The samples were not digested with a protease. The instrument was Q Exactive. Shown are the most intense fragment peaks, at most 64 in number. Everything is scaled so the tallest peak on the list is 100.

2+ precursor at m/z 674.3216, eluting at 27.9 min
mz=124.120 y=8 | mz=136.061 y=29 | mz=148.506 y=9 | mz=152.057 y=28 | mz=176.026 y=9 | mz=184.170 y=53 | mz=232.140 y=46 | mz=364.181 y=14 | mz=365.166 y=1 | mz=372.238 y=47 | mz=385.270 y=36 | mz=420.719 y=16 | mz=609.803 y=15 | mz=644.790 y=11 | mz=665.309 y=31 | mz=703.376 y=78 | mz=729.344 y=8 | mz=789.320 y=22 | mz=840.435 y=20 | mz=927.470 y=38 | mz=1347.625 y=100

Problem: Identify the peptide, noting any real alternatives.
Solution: EGSFSHGSVIDGR (99%)

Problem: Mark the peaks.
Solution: 232.140 -> y2 | 420.719 -> y8^2+ | 609.803 -> y12^2+ | 665.309 -> prec-H2O^2+ | 703.376 -> y7 | 789.320 -> b8 | 840.435 -> y8 | 927.470 -> y9

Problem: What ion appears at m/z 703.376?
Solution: Peak m/z 703.376 -> y7: the last 7 residues (GSVIDGR), charge 1+.

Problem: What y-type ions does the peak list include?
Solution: y2, y7, y8, y9 and y12.